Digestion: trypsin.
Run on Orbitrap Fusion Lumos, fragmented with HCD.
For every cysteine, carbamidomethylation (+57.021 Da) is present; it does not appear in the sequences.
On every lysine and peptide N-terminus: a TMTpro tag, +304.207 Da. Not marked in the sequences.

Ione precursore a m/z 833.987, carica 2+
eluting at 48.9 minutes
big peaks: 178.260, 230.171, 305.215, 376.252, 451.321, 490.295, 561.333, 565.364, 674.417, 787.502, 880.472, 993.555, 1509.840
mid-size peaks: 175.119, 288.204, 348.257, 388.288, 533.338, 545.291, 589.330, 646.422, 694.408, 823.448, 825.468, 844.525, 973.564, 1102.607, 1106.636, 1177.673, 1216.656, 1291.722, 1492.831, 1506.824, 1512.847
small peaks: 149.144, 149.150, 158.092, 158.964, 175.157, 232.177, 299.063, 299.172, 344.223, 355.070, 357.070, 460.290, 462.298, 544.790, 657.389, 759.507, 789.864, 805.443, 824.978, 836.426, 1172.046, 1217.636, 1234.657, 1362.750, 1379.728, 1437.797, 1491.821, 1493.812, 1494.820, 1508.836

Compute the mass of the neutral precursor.
It comes to 1665.959 Da, via (m/z − 1.00728) × 2.

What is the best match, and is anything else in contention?
ANALLGEENK (confident)

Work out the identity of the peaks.
299.17: internal NAL; 305.22: intact tag; 348.26: a1; 376.25: b1; 451.32: y1; 462.30: a2; 490.30: b2; 533.34: a3; 561.33: b3; 565.36: y2; 646.42: a4; 657.39: b4-17; 674.42: b4; 694.41: y3; 759.51: a5; 787.50: b5; 805.44: y4-18; 823.45: y4; 824.98: precursor-18^2; 825.47: precursor-17^2; 844.53: b6; 880.47: y5; 973.56: b7; 993.56: y6; 1102.61: b8; 1106.64: y7; 1177.67: y8; 1216.66: b9; 1291.72: y9

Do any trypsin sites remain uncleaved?
No missed sites.

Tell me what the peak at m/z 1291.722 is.
Assignment for m/z 1291.722: y9, i.e. the last 9 residues (NALLGEENK), charge 1+.

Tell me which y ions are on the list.
y1, y2, y3, y4, y5, y6, y7, y8 and y9.

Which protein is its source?
Long-chain specific acyl-CoA dehydrogenase, mitochondrial (Acadl, P51174), residues 270 to 279.